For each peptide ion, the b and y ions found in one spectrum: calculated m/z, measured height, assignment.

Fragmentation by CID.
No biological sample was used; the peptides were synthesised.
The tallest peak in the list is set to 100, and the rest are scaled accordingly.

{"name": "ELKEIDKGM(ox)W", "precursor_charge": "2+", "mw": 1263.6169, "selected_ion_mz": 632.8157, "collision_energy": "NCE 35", "x": [568.294,511.752,894.403,765.360,530.771,537.249,652.276,500.271,728.383,205.097,371.229,428.742,856.477], "i": [100,90,70,60,40,40,40,20,20,10,10,10,10], "ann": ["y9++","y8++","y7","y6","b9++","y4","y5","b4","b6","y1","b3","b7++","b7"]}

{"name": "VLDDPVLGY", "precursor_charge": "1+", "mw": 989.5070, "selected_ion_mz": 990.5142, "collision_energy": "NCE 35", "x": [752.419,809.440,639.335,548.308,540.266,663.335,443.214,352.187,778.362], "i": [100,54,37,25,10,5,4,1,1], "ann": ["b7","b8","b6","y5","b5","y6","b4","y3","y7"]}

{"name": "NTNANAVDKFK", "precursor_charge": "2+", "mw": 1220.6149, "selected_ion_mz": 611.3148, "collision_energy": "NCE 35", "x": [503.769,422.276,821.452,1006.532,554.293,892.489,537.303,800.353,294.181,707.409,636.372,1075.517,216.098,586.258,401.178,538.262,685.326,928.448,515.221,330.141,446.748,464.728,354.208,1107.579], "i": [100,69,68,60,50,50,49,37,32,30,28,28,24,22,20,18,11,10,9,7,6,3,2,1], "ann": ["y9++","y3","y7","y9","y10++","y8","y4","b8","y2","y6","y5","b10","b2","b6","b4","b10++","b7","b9","b5","b3","y8++","b9++","y6++","y10"]}

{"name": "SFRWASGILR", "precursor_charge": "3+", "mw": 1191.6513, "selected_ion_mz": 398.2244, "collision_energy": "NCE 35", "x": [479.783,545.341,458.309,324.666,288.203,273.174,648.325,368.182,453.235,235.108,289.148,553.317,175.119,229.658,391.209,577.288,735.357,201.147,401.287,616.378,792.379,308.692], "i": [100,100,92,81,67,56,42,39,19,17,14,11,8,8,8,8,8,6,6,6,6,3], "ann": ["y8++","y5","y4","b5++","y2","y5++","b5","b6++","b8++","b2","b4++","y9++","y1","y4++","b3","b4","b6","y3++","y3","y6","b7","y6++"]}

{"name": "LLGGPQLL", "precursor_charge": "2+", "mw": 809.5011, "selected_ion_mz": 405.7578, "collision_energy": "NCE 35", "x": [679.414,566.330,245.186,341.218,132.102,584.340,470.297,697.424,227.175,284.197,438.271,527.319], "i": [100,51,40,37,28,13,9,9,7,4,3,1], "ann": ["b7","b6","y2","b4","y1","y6","y4","y7","b2","b3","b5","y5"]}

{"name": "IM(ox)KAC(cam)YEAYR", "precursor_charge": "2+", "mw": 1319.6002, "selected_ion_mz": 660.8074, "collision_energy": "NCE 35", "x": [932.393,530.748,1060.488,861.356,604.265,409.219,261.127,701.325,389.222,460.259,538.262,620.289,912.395,338.182,983.432,1146.496,431.182,783.353], "i": [100,93,73,63,54,21,17,16,14,13,13,13,9,8,5,5,3,3], "ann": ["y7","y8++","y8","y6","y9++","y3","b2","y5","b3","b4","y4","b5","b7","y2","b8","b9","y6++","b6"]}

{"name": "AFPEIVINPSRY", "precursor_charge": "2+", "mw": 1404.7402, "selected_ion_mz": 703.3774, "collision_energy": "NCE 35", "x": [594.325,612.840,636.310,522.267,749.394,770.445,657.361,848.462,884.488,558.292,961.547,667.859,1187.642,445.208,981.540,1224.674], "i": [100,33,16,15,12,12,10,10,7,6,4,3,3,1,1,1], "ann": ["y10++","b11++","y5","y4","y6","b7","b6","y7","b8","b5","y8","y11++","y10","b4","b9","b11"]}

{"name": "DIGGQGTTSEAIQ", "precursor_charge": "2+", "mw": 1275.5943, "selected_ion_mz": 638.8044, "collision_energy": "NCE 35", "x": [1130.532,629.289,1017.448,946.411,547.272,806.389,260.160,331.198,730.337,648.320,471.220,460.240,817.369,749.368,934.448,343.161,528.241,229.118,286.140,991.469,1048.491], "i": [100,56,21,16,10,9,7,7,7,6,5,4,4,3,3,2,2,1,1,1,1], "ann": ["b12","b7","b11","b10","y5","y8","y2","y3","b8","y6","b5","y4","b9","y7","y9","b4","b6","b2","b3","y10","y11"]}

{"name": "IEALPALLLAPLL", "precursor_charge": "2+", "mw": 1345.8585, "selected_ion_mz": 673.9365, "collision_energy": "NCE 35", "x": [708.429,639.444,413.276,920.618,934.597,1005.634,342.239,821.513,526.360,595.345,427.255,314.171,243.134,752.528,1102.687,524.308,1033.702,1215.771,245.186], "i": [100,97,22,22,22,21,20,17,15,12,8,5,3,3,3,2,2,2,1], "ann": ["b7","y6","y4","y9","b9","b10","y3","b8","y5","b6","b4","b3","b2","y7","b11","b5","y10","b12","y2"]}

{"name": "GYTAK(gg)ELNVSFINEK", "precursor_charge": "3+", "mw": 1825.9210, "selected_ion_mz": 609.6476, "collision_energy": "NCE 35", "x": [737.383,803.925,650.351,545.780,503.282,589.296,753.402,532.293,836.451,717.883,390.198,475.751,635.315,950.494,322.140,369.195,418.729,496.246,596.814,719.372,221.092,877.441,662.830,991.484,439.224,764.357,325.679,393.177,885.457,1090.553,276.155,840.915], "i": [100,53,35,29,23,21,18,17,15,14,10,10,9,9,8,7,7,6,6,6,5,5,4,4,3,3,2,2,2,2,1,1], "ann": ["y6","y13++","y5","b9++","y4","b10++","y12++","y9++","y7","y11++","y3","y8++","b5","y8","b3","y6++","y7++","b8++","y10++","b12++","b2","b7","b11++","b8","b7++","b6","y5++","b4","y14++","b9","y2","b14++"]}

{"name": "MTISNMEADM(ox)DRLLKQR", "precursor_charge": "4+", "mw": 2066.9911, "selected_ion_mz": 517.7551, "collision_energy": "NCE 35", "x": [612.642,646.324,574.947,861.917,631.338,695.859,233.095,421.228,545.936,595.819,818.401,271.852,761.379,464.788,507.922,538.306,547.254], "i": [100,72,26,10,9,6,5,3,3,3,3,2,2,1,1,1,1], "ann": ["y15+++","y16+++","y14+++","y14++","y10++","y11++","b2","y10+++","y13+++","y9++","y13++","y6+++","y12++","y7++","y12+++","y8++","b5"]}

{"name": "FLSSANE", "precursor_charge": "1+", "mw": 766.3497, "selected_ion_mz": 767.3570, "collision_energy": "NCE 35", "x": [506.261,507.205,620.304,420.173,348.192,262.103,261.160,435.224,333.140], "i": [100,74,70,19,15,12,7,7,6], "ann": ["b5","y5","b6","y4","b3","y2","b2","b4","y3"]}

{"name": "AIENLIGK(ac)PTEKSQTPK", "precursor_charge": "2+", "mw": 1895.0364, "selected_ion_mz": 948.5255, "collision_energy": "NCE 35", "x": [1015.542,1242.669,1355.753,881.509,791.944,1652.885,541.298,1185.647,688.399,856.465,918.489,560.304,678.380,654.382,428.214,734.922,817.441,1551.838,826.946,1208.652,1468.837,345.213,540.308,593.327,712.393,875.473,913.007,1423.779,1582.880,621.838,1749.938], "i": [100,90,26,22,20,18,17,16,14,10,9,8,8,7,6,5,5,5,3,3,3,2,2,2,2,2,2,2,2,1,1], "ann": ["y9","y11","y12","b8","y14++","b15","b5","y10","y6","y15++","y8","y5","y12++","b6","b4","y13++","y7","b14","b15++","b11","y13","y3","b10++","y10++","b13++","b16++","y16++","b13","y14","y11++","b16"]}